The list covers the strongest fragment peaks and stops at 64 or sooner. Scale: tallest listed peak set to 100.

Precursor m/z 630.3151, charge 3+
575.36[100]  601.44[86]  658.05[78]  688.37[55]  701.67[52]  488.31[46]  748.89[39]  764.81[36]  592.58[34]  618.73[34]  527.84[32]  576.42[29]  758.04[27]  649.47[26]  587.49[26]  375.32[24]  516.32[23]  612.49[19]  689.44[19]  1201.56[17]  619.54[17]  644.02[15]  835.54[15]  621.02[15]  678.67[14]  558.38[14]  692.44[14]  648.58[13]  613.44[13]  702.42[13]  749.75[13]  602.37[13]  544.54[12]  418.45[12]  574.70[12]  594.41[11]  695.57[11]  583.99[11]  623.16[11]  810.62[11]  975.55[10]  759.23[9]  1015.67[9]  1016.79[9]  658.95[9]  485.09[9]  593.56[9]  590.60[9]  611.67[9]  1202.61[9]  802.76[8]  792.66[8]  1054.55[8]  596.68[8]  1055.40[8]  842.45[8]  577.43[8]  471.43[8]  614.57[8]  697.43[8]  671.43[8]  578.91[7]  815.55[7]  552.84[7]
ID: TDHETLLDEFLSINNK 99%
PTMs: none
Formula: C82H129N21O30
Calculated monoisotopic mass: 1887.9214 Da
Precursor mass error: +1.1 ppm
Intensity explained: 59%
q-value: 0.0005
Order not shown by the fragments: T1-L6, L7-E9, N14-K16
Marked peaks:
375.32  y3
418.45  y7++
471.43  y4-NH3
488.31  y4
527.84  b9++
558.38  y14+++ or y5-NH3
575.36  y5
576.42  y5 isotope
592.58  b10-H2O++
596.68  y15+++ or y10++
601.44  b10++
658.05  b11++
671.43  y6-NH3
688.37  y6
689.44  y6 isotope
692.44  b12-H2O++
697.43  b6
701.67  b12++
748.89  b13-H2O++
758.04  b13++
835.54  y7
1054.55  b9
1201.56  b10
1202.61  b10 isotope

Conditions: Species listed for the study: Bathymodiolus thermophilus and Bathymodiolus azoricus. Conditions of this sample: material: gill tissue. The enzyme used for digestion was trypsin. MS2 resolution: low (0.5 m/z tolerance).